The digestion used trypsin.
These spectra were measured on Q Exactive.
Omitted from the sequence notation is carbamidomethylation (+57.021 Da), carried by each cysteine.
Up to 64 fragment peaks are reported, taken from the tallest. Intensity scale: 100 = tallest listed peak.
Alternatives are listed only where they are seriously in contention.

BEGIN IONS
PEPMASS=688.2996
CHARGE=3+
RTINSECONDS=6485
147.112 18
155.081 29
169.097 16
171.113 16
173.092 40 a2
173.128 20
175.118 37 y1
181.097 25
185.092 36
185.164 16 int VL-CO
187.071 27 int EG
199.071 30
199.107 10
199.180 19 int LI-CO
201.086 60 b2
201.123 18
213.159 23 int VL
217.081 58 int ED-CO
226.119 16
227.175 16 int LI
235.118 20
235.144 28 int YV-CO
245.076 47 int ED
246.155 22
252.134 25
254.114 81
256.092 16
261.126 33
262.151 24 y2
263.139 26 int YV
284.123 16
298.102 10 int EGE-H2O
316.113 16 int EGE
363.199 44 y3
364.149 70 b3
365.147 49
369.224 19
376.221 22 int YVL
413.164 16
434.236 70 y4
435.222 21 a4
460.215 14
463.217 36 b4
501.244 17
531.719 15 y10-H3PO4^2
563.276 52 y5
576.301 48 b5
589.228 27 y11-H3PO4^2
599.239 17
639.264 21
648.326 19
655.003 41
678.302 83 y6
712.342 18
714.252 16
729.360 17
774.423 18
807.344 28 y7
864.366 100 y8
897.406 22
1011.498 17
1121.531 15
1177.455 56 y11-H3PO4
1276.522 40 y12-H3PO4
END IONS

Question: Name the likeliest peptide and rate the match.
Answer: AEYVLIVDS[Phospho]EGEDEATSR [0.99]

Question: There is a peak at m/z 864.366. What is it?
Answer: For m/z 864.366, the assignment is y8: the last 8 residues (GEDEATSR), charge 1+.

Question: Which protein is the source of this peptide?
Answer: Muscular LMNA interacting protein (MLIP, F7EI76, Macaca mulatta), residues 138 to 155; the same sequence is also encoded elsewhere (other genes: 2).